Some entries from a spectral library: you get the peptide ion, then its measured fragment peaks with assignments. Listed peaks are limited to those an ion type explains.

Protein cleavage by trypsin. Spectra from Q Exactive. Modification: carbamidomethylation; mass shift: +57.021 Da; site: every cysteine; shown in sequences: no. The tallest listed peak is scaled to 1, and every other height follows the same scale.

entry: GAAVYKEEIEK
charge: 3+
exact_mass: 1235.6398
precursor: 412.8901
mz: [101.072,102.056,129.066,129.103,130.087,136.076,143.118,147.113,171.113,200.103,258.146,259.092,276.156,292.166,389.239,500.272,518.285,629.312,647.323,775.422,921.455,938.481]
rel_int: [0.69,0.07,0.33,0.99,0.38,1.00,0.39,0.39,0.08,0.08,0.19,0.09,0.06,0.06,0.06,0.05,0.07,0.08,0.21,0.20,0.25,0.17]
annotation: ["a(2)","imm. E","b(2)","y(1)-H2O","y(1)-NH3","imm. Y","int. AV-CO","y(1)","int. AV","b(3)","y(2)-H2O","int. EE","y(2)","int. YK","y(3)","y(4)-H2O","y(4)","y(5)-H2O","y(5)","y(6)","y(7)-NH3","y(7)"]
Confidence: secure, 99%

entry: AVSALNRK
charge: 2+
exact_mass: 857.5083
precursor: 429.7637
mz: [129.103,130.087,143.119,147.113,159.077,169.098,171.113,187.109,240.136,258.146,286.188,400.232,417.259,513.317,530.343,601.380,688.412]
rel_int: [0.14,0.03,0.84,0.05,0.06,0.02,0.16,0.02,0.05,0.03,0.03,0.04,0.12,0.04,0.24,0.23,1.00]
annotation: ["y(1)-H2O","y(1)-NH3","a(2)","y(1)","int. SA","int. VS-H2O","b(2)","int. VS","b(3)-H2O","b(3)","y(2)-NH3","y(3)-NH3","y(3)","y(4)-NH3","y(4)","y(5)","y(6)"]
Confidence: secure, 99%